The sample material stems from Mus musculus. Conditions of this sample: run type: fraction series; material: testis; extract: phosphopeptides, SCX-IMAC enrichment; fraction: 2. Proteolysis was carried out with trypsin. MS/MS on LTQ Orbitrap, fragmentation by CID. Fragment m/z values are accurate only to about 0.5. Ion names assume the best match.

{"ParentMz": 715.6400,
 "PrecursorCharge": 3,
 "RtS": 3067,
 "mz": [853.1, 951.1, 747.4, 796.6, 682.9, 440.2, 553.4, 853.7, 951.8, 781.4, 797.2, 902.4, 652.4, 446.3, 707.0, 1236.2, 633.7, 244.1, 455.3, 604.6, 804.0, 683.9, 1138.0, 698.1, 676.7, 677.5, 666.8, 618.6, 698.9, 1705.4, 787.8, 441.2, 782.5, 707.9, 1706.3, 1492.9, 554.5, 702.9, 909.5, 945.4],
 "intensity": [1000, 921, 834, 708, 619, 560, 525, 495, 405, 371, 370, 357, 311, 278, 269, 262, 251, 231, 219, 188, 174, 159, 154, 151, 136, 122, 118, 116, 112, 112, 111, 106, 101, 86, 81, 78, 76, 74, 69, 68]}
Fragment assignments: y2 = 244.1, y4 = 440.2, y5 = 553.4, y6 = 652.4, y7 = 781.4, y8 = 909.5, y8 2+ = 455.3, b10 = 1236.2, b10 2+ = 618.6, b12 2+ = 747.4, b13 2+ = 796.6, b14 = 1705.4, b14 2+ = 853.7, b16 2+ = 951.8, b11-H3PO4 2+ = 633.7, b12-H3PO4 2+ = 698.1, b13-H2O 2+ = 787.8, y4 isotope = 441.2, y5 isotope = 554.5, y7 isotope = 782.5, b14 isotope = 1706.3
Peptide call: S(ph)EVNS(ph)EDSDIQEVLPVPK (low); else S(ph)EVNSEDS(ph)DIQEVLPVPK (very low); else SEVNS(ph)EDS(ph)DIQEVLPVPK (very low)
The fragments leave the site open.
Protein: Testis-specific Y-encoded-like protein 2 (Tspyl2, Q7TQI8)
Position in protein: 648-665
Taxon: Mus musculus